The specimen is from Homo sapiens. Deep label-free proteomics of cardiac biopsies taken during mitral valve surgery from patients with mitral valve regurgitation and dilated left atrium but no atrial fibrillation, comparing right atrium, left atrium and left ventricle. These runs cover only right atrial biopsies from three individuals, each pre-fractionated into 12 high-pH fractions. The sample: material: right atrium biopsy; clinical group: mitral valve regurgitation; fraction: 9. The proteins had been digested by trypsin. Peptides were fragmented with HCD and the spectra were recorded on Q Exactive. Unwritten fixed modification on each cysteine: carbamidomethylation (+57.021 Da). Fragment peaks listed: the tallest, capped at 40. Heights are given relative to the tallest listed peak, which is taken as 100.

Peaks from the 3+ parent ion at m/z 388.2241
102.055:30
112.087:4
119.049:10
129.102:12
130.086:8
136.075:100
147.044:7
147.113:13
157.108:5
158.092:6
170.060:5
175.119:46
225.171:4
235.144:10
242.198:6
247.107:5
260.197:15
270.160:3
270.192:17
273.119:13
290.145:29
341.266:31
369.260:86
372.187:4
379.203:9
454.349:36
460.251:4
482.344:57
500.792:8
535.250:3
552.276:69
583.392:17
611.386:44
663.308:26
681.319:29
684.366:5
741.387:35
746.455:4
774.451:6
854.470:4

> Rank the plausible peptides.
1) RIVIEYVDR (99%)

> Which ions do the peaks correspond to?
175.12 [y1+]; 290.15 [y2+]; 552.28 [y4+]; 681.32 [y5+]; 270.19 [b2+]; 369.26 [b3+]; 482.34 [b4+]; 611.39 [b5+]; 774.45 [b6+]; 157.11 [y1-H2O+]; 158.09 [y1-NH3+]; 273.12 [y2-NH3+]; 372.19 [y3-NH3+]; 535.25 [y4-NH3+]; 663.31 [y5-H2O+]; 242.20 [a2+]; 341.27 [a3+]; 454.35 [a4+]; 583.39 [a5+]; 746.46 [a6+]; 102.06 [E immonium]; 112.09 [R-NH3 immonium]; 136.08 [Y immonium]

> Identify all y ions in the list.
y1, y2, y4 and y5.

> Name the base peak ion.
The m/z 136.075 peak is Y immonium, meaning the immonium ion of tyrosine.

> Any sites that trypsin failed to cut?
Yes: after R1 (1 in all).